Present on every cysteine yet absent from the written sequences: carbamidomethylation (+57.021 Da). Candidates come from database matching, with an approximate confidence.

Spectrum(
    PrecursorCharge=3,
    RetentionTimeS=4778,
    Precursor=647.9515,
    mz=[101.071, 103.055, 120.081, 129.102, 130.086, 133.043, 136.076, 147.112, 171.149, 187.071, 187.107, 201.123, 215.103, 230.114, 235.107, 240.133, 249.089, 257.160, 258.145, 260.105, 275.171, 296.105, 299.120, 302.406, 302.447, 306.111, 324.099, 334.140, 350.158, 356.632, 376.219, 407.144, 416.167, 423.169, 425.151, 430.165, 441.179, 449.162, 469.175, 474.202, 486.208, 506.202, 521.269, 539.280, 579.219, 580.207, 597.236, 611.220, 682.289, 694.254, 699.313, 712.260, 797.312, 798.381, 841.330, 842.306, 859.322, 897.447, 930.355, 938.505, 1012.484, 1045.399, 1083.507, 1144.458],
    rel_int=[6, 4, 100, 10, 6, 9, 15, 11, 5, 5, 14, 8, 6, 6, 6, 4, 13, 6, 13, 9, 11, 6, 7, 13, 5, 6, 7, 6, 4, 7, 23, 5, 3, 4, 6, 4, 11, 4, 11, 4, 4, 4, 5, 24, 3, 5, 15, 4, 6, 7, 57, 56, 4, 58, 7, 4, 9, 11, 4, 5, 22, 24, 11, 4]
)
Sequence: TM(+15.99)GYQDFADVVCYTQK
ID confidence: 99%
Elemental formula: C84H124N20O29S2
Share of listed intensity explained: 87%
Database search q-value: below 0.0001
Taxon: Homo sapiens
Matched peaks:
147.112	y1 +K
275.171	y2 +Q
376.219	y3 +T
539.280	y4 +Y
699.313	y5 +C
350.158	y5^2+
798.381	y6 +V
897.447	y7 +V
1012.484	y8 +D
1083.507	y9 +A
249.089	b2 +TM(+15.99)
306.111	b3 +G
469.175	b4 +Y
597.236	b5 +Q
712.260	b6 +D
859.322	b7 +F
930.355	b8 +A
1045.399	b9 +D
1144.458	b10 +V
129.102	y1-H2O
130.086	y1-NH3
257.160	y2-H2O
258.145	y2-NH3
521.269	y4-H2O
682.289	y5-NH3
579.219	b5-H2O
580.207	b5-NH3
694.254	b6-H2O
842.306	b7-NH3
441.179	a4
187.071	AD internal
187.107	DV-CO internal
215.103	DV internal
230.114	TQ internal
260.105	VC internal
296.105	CY-CO internal
324.099	CY internal
334.140	DFA internal
423.169	VCY internal
425.151	CYT internal
449.162	DFAD internal
474.202	DVVC internal
101.071	imm(Q)
120.081	imm(F)
133.043	imm(C(cam))
136.076	imm(Y)

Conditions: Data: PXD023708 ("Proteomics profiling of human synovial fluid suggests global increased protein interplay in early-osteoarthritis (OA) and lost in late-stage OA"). Species: Homo sapiens. Sample conditions: material: synovial fluid; clinical group: knee osteoarthritis. Proteolysis was carried out with trypsin. Fragmentation was carried out by HCD, with Q Exactive HF-X as the instrument.